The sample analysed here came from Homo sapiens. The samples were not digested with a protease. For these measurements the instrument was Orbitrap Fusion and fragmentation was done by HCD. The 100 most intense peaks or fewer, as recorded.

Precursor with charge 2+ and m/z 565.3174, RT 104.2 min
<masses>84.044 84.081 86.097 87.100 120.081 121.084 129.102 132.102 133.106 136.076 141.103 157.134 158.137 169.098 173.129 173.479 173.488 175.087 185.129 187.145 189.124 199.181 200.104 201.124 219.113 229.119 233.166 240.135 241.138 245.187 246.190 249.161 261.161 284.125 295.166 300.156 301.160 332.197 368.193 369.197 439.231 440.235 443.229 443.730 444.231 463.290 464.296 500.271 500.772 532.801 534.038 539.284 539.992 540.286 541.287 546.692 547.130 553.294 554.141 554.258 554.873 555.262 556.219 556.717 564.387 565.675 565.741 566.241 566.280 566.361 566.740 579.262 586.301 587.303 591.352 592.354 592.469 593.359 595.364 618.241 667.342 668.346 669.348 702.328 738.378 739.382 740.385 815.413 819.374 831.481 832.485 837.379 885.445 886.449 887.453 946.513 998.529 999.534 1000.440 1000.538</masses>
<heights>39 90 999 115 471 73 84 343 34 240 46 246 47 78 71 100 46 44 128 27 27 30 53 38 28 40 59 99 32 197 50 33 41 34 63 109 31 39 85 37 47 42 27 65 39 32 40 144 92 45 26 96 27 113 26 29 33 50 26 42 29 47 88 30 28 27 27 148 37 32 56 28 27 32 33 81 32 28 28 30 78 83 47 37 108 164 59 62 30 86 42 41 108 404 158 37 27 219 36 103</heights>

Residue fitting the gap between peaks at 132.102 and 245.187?
The gap amounts to 113.085; the matching residue is leucine or isoleucine (L/I) at residue mass 113.084.

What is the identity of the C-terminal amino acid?
Leucine or isoleucine (L/I).

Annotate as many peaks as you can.
m/z 132.10: y1
m/z 245.19: y2
m/z 463.29: y4
m/z 591.35: y5
m/z 185.13: b2
m/z 300.16: b3
m/z 539.28: b6
m/z 667.34: b7
m/z 738.38: b8
m/z 885.45: b9
m/z 998.53: b10
m/z 157.13: a2
m/z 141.10: internal-PA-CO
m/z 169.10: internal-PA
m/z 200.10: internal-AQ
m/z 201.12: internal-LD-CO
m/z 219.11: internal-AF
m/z 229.12: internal-LD
m/z 233.17: internal-FL-CO
m/z 240.14: internal-PAA
m/z 261.16: internal-FL
m/z 284.13: internal-DPA
m/z 332.20: internal-AFL
m/z 368.19: internal-PAAQ
m/z 439.23: internal-PAAQA
m/z 586.30: internal-PAAQAF
m/z 84.04: imm Q-NH3
m/z 86.10: imm L/I
m/z 120.08: imm F
m/z 87.10: imm L/I isotope
m/z 121.08: imm F isotope
m/z 133.11: y1 isotope
m/z 158.14: a2 isotope
m/z 241.14: internal-PAA isotope
m/z 246.19: y2 isotope
m/z 301.16: b3 isotope
m/z 369.20: internal-PAAQ isotope

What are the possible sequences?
{"ALDPAAQAFLL": "near certain, 99%"}

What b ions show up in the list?
b2, b3, b6, b7, b8, b9 and b10.